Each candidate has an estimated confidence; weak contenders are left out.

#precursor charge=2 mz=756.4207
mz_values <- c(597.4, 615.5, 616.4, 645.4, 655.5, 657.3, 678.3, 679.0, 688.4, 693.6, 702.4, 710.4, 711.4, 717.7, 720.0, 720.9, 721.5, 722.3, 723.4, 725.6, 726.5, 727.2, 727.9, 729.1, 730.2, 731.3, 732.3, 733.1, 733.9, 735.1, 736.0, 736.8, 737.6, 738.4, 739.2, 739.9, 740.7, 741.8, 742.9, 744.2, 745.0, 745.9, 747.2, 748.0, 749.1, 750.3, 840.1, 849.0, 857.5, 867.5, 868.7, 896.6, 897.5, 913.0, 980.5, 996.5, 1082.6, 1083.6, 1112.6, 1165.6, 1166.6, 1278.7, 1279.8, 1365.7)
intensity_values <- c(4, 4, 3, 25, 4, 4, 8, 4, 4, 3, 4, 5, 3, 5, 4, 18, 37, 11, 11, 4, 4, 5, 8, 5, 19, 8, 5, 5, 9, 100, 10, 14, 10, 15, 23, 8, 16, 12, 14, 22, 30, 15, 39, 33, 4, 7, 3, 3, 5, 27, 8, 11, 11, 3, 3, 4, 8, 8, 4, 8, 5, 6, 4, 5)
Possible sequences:
1. (carb)-LGWVRPDLGQLSK (confidence 80%)
2. none of these (confidence 20%)
Observed mass: 1510.827 Da
Identified fragments: 645.4 [y(6)], 655.5 [b(5)], 678.3 [y(12)^2], 747.2 [prec-18^2], 857.5 [y(8)], 867.5 [b(7)], 868.7 [b(7) M+1], 980.5 [b(8)], 996.5 [y(9)-17], 1112.6 [y(10)], 1165.6 [b(10)], 1166.6 [b(10) M+1], 1278.7 [b(11)], 1279.8 [b(11) M+1], 1365.7 [b(12)]

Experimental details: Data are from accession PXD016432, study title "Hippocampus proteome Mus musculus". The specimen is from Mus musculus. The peptides come from proteins digested with trypsin. The instrument in this experiment was Orbitrap Fusion ETD; ions were fragmented by CID. Fragment m/z values are accurate only to about 0.5.